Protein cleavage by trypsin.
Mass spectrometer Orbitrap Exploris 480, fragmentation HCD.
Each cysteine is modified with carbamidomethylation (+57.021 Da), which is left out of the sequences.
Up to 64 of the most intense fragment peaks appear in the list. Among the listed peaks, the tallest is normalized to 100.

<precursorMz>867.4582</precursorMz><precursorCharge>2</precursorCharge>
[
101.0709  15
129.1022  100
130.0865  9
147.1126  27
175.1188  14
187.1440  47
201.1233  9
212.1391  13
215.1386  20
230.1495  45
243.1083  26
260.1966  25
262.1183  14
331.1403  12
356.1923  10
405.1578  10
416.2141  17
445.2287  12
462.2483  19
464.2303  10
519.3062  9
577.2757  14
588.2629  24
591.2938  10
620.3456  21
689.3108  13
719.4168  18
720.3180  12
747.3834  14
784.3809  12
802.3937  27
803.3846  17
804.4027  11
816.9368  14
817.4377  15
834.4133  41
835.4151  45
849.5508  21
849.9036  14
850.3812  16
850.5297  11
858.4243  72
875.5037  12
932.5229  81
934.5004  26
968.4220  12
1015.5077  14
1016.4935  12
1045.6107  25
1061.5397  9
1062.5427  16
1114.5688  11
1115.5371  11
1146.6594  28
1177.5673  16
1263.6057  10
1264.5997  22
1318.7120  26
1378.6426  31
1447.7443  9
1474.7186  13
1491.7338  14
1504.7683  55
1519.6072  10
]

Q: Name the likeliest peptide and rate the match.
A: TKGEGDTIGGVVTCVIK (0.99)

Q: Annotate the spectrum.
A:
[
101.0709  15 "unknown"
129.1022  100 "y1-H2O"
130.0865  9 "y1-NH3"
147.1126  27 "y1"
175.1188  14 "unknown"
187.1440  47 "unknown"
201.1233  9 "unknown"
212.1391  13 "b2-H2O"
215.1386  20 "unknown"
230.1495  45 "b2"
243.1083  26 "unknown"
260.1966  25 "y2"
262.1183  14 "unknown"
331.1403  12 "unknown"
356.1923  10 "unknown"
405.1578  10 "unknown"
416.2141  17 "b4"
445.2287  12 "unknown"
462.2483  19 "unknown"
464.2303  10 "unknown"
519.3062  9 "unknown"
577.2757  14 "unknown"
588.2629  24 "b6"
591.2938  10 "unknown"
620.3456  21 "y5"
689.3108  13 "b7"
719.4168  18 "y6"
720.3180  12 "unknown"
747.3834  14 "unknown"
784.3809  12 "b8-H2O"
802.3937  27 "b8"
803.3846  17 "unknown"
804.4027  11 "unknown"
816.9368  14 "y16^2"
817.4377  15 "y16^2 M+1"
834.4133  41 "unknown"
835.4151  45 "unknown"
849.5508  21 "unknown"
849.9036  14 "unknown"
850.3812  16 "unknown"
850.5297  11 "unknown"
858.4243  72 "unknown"
875.5037  12 "y8"
932.5229  81 "y9"
934.5004  26 "unknown"
968.4220  12 "unknown"
1015.5077  14 "b11"
1016.4935  12 "unknown"
1045.6107  25 "y10"
1061.5397  9 "unknown"
1062.5427  16 "unknown"
1114.5688  11 "b12"
1115.5371  11 "unknown"
1146.6594  28 "y11"
1177.5673  16 "unknown"
1263.6057  10 "unknown"
1264.5997  22 "unknown"
1318.7120  26 "y13"
1378.6426  31 "unknown"
1447.7443  9 "y14"
1474.7186  13 "b15"
1491.7338  14 "unknown"
1504.7683  55 "y15"
1519.6072  10 "unknown"
]

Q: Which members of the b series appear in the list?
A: b2, b4, b6, b7, b8, b11, b12 and b15.

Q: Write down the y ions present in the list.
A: y1, y2, y5, y6, y8, y9, y10, y11, y13, y14, y15 and y16.